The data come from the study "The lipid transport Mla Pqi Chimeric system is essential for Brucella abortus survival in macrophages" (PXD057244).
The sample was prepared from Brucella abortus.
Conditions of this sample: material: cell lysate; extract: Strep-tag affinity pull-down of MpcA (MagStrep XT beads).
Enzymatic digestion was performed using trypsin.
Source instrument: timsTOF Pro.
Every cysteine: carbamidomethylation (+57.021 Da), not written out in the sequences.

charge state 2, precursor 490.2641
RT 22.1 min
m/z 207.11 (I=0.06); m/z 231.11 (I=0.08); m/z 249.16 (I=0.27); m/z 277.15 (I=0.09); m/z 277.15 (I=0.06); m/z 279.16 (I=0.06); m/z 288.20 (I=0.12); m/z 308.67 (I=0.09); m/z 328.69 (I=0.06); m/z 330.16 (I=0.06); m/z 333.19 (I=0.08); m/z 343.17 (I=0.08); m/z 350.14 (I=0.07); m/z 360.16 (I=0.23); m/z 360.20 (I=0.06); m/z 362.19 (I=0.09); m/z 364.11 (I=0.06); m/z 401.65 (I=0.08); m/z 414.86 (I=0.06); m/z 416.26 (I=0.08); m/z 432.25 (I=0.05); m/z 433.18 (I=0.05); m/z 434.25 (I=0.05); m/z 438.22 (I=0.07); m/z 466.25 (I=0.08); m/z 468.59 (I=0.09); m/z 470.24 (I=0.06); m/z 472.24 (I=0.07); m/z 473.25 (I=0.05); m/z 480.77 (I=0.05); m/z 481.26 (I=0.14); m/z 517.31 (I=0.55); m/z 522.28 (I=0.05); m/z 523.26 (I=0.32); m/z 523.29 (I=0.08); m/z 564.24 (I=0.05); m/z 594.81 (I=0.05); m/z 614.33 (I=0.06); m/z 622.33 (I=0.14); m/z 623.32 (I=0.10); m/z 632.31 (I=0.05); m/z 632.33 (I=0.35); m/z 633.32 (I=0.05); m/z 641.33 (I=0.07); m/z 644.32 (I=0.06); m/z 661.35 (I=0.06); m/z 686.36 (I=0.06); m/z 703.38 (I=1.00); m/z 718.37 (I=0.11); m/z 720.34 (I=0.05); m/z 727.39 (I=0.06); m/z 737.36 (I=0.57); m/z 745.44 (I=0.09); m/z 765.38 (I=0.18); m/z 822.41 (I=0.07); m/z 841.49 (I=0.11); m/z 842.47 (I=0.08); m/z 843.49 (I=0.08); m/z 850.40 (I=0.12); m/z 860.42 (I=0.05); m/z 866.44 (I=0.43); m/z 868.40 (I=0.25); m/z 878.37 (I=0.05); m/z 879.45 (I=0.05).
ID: LYADTLAGR
Confidence in the match: 99%
Molecular formula: C43H70N12O14 | Calculated mass: 978.5134 Da | Error: +0.2 ppm | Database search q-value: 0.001 | Protein: D-amino acid oxidase family protein (BruAb2_0462, Q578Q0) | Position in protein: 381-389 | Organism: Brucella abortus | Neutral mass: 978.514 Da | Order taken from the database: L6-R9
What each peak is: a2 at 249.16, b2 at 277.15, DTL internal at 330.16, YAD internal at 350.14, y4 at 416.26, p-H2O^2 at 481.26, y5 at 517.31, y6-H2O at 614.33, y6 at 632.33, y7-NH3 at 686.36, y7 at 703.38, y8 at 866.44
Apparently also in the isolation window: LMDVYANR [z=2] - y3 at 360.20, y4 at 523.26, y5 at 622.33, y6 at 737.36, y7 at 868.40